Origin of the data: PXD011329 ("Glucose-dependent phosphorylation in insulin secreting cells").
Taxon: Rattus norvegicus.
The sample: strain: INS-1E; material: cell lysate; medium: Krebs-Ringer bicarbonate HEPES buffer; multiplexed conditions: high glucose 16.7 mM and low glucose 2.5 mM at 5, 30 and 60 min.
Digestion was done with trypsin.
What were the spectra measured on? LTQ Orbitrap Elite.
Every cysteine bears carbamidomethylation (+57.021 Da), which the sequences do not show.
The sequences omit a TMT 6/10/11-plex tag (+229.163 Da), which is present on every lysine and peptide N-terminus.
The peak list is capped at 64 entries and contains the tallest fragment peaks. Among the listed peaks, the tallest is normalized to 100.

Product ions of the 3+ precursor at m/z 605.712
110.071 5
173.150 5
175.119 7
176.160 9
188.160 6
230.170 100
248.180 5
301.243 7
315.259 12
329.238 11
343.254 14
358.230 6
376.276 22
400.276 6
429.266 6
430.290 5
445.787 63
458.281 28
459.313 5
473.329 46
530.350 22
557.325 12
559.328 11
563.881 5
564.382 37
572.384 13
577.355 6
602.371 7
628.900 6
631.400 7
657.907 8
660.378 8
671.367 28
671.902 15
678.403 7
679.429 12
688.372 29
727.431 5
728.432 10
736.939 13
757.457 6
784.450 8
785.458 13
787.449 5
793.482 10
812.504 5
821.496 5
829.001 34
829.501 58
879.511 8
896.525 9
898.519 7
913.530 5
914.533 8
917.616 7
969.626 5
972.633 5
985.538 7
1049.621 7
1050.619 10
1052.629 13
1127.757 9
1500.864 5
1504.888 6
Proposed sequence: IDTEPLSKPK
ID confidence: 99%
Alternative assignments: none
Monoisotopic mass: 1814.1122 Da | Explained intensity: 45% | Bonds covered: 8 of 9 | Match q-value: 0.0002 | Source protein: CD2-associated protein (Cd2ap, F1LRS8) | Residues: 437-446 | Residues the ladder does not order: P5-L6
What each peak is: 376.276 [y1], 473.329 [y2], 917.616 [y4], 459.313 [y4++], 1127.757 [y6], 564.382 [y6++], 628.900 [y7++], 679.429 [y8++], 736.939 [y9++], 343.254 [b1], 458.281 [b2], 559.328 [b3], 688.372 [b4], 985.538 [b7], 671.902 [b8++], 728.432 [y9-NH3++], 315.259 [a1], 430.290 [a2], 660.378 [a4], 230.170 [intact tag]